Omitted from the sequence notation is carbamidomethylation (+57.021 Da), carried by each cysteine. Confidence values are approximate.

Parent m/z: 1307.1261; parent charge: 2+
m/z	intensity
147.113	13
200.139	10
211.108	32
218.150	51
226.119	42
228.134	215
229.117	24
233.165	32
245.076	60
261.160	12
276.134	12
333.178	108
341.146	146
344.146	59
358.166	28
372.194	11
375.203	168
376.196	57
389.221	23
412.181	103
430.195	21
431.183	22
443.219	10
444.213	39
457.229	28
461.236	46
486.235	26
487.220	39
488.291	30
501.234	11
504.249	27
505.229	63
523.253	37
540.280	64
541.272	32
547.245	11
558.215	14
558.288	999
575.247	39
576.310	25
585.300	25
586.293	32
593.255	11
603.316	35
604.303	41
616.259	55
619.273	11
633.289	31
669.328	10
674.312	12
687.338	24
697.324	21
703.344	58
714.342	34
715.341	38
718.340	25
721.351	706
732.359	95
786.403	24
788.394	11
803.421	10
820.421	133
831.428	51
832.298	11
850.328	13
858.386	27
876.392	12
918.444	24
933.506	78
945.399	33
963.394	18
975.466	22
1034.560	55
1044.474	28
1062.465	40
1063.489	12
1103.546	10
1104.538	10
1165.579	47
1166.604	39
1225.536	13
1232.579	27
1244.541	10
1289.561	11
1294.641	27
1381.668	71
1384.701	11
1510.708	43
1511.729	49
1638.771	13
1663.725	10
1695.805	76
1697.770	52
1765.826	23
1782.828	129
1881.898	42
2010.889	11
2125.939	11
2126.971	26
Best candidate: VQFLDEVSGQESEMTLVYPQDAK - secure, 99%
Modifications: none | Formula: C114H177N27O41S | Matched intensity: 79% | Bond coverage: 21 of 22 | Observed mass: 2612.238 Da
Identified fragments: 147.113: y1, 200.139: a2, 211.108: b2-17, 218.150: y2, 226.119: int PQ, 228.134: b2, 229.117: int LD, 233.165: int FL-28, 245.076: int DE, 261.160: int FL, 276.134: int QF, 333.178: y3, 341.146: int PQD, 344.146: int DEV, 375.203: b3, 389.221: int QFL, 412.181: int PQDA, 443.219: y4-18, 444.213: y4-17, 457.229: int LDEV, 461.236: y4, 488.291: b4, 504.249: int QFLD, 505.229: int FLDE, 540.280: y5-18, 558.288: y5, 585.300: b5-18, 586.293: b5-17, 603.316: b5, 703.344: y6-18, 714.342: b6-18, 715.341: b6-17, 721.351: y6, 732.359: b6, 820.421: y7, 831.428: b7, 933.506: y8, 975.466: b9, 1034.560: y9, 1063.489: y19^2+, 1103.546: b10, 1165.579: y10, 1232.579: b11, 1294.641: y11, 1381.668: y12, 1510.708: y13, 1638.771: y14, 1663.725: b15-17, 1695.805: y15, 1782.828: y16, 1881.898: y17, 2125.939: y19

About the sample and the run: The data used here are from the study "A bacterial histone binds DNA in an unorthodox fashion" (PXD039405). The sample: organism: Bdellovibrio bacteriovorus; material: cells; extract: whole cell extract; method: Q Exactive, HCD, 120 min gradient. Digestion of the proteins employed trypsin. For these spectra the fragmentation method was HCD.